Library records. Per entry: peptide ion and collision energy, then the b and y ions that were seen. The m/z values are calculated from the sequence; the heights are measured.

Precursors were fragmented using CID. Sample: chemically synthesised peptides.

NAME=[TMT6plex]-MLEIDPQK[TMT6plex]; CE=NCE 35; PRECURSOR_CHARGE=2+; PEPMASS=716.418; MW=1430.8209
pico 361.211 intens. 6 b1+
pico 376.276 intens. 10 y1+
pico 474.295 intens. 5 b2+
pico 504.334 intens. 1 y2+
pico 601.387 intens. 100 y3+
pico 603.337 intens. 20 b3+
pico 829.498 intens. 4 y5+
pico 831.448 intens. 88 b5+
pico 958.541 intens. 3 y6+
pico 1056.560 intens. 2 b7+
pico 1071.625 intens. 4 y7+

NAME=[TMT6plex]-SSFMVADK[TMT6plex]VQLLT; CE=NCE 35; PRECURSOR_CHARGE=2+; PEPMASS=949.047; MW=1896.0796
pico 317.202 intens. 3 b1+
pico 404.234 intens. 3 b2+
pico 523.326 intens. 4 y7++
pico 551.303 intens. 7 b3+
pico 558.845 intens. 1 y8++
pico 662.870 intens. 13 b8++
pico 682.343 intens. 15 b4+
pico 712.405 intens. 20 b9++
pico 776.434 intens. 100 b10++
pico 781.412 intens. 15 b5+
pico 832.976 intens. 88 b11++
pico 852.449 intens. 11 b6+
pico 889.518 intens. 100 b12++
pico 930.619 intens. 25 y6+
pico 967.476 intens. 38 b7+
pico 1045.646 intens. 6 y7+
pico 1116.683 intens. 12 y8+
pico 1215.751 intens. 6 y9+
pico 1324.734 intens. 3 b8+
pico 1346.792 intens. 5 y10+
pico 1423.802 intens. 4 b9+
pico 1493.860 intens. 2 y11+
pico 1580.892 intens. 3 y12+

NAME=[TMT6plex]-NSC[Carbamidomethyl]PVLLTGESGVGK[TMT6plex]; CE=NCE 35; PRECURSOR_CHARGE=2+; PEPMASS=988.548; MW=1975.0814
pico 344.213 intens. 9 b1+
pico 376.276 intens. 21 y1+
pico 431.245 intens. 11 b2+
pico 431.745 intens. 3 y7++
pico 433.297 intens. 25 y2+
pico 532.366 intens. 5 y3+
pico 589.387 intens. 12 y4+
pico 591.276 intens. 39 b3+
pico 676.419 intens. 40 y5+
pico 688.329 intens. 5 b4+
pico 787.397 intens. 100 b5+
pico 805.462 intens. 7 y6+
pico 862.483 intens. 48 y7+
pico 900.481 intens. 64 b6+
pico 963.531 intens. 64 y8+
pico 1013.565 intens. 40 b7+
pico 1076.615 intens. 48 y9+
pico 1114.613 intens. 21 b8+
pico 1171.634 intens. 7 b9+
pico 1189.699 intens. 64 y10+
pico 1288.767 intens. 5 y11+
pico 1300.677 intens. 20 b10+
pico 1385.820 intens. 63 y12+
pico 1387.709 intens. 8 b11+
pico 1444.730 intens. 7 b12+
pico 1543.799 intens. 11 b13+
pico 1545.851 intens. 8 y13+
pico 1600.820 intens. 11 b14+
pico 1632.883 intens. 9 y14+